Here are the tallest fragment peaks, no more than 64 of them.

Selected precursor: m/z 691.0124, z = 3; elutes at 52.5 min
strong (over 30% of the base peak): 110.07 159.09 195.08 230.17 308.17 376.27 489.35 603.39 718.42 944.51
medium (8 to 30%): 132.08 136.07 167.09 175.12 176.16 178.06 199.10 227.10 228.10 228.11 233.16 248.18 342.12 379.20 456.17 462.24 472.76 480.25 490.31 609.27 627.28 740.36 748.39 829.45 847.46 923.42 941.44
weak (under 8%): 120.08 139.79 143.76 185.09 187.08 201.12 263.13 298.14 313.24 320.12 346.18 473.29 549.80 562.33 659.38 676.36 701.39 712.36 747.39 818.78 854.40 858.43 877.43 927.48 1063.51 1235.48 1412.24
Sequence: GHIATM[Oxidation]LNSWPEDNIK[TMT6plex] - 0.99
Elemental formula: C88[13C]4H144N23[15N]O28S
Monoisotopic mass: 2070.0407 Da
Precursor mass error: -12.2 ppm
Bonds covered: 14 of 15
Residues whose order the peaks leave open: G1-H2
Annotated peaks:
mz,ion
110.07,imm H
159.09,imm W
167.09,a(2)
195.08,b(2)
199.10,PE-28 internal
227.10,PE internal
230.17,intact tag
308.17,b(3)
320.12,ATM[Oxidation] internal
342.12,PED internal
376.27,y(1)
379.20,b(4)
456.17,PEDN internal
462.24,b(5)-18
472.76,y(6)(2+)
480.25,b(5)
489.35,y(2)
603.39,y(3)
609.27,b(6)-18
627.28,b(6)
701.39,y(4)-17
712.36,a(7)
718.42,y(4)
740.36,b(7)
829.45,y(5)-18
847.46,y(5)
854.40,b(8)
877.43,b(9)-64
923.42,b(9)-18
927.48,y(6)-17
941.44,b(9)
944.51,y(6)
1063.51,b(10)-64

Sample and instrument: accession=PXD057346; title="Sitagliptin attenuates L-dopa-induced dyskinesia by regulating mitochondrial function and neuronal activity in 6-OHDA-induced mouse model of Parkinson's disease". The sample derives from Mus musculus. Sample details: run type: fraction series; material: striatum; mixed conditions: vehicle + L-dopa and sitagliptin + L-dopa; fraction: fraction 09. Protease used: trypsin. For these measurements the instrument was Orbitrap Exploris 240 and fragmentation was done by HCD.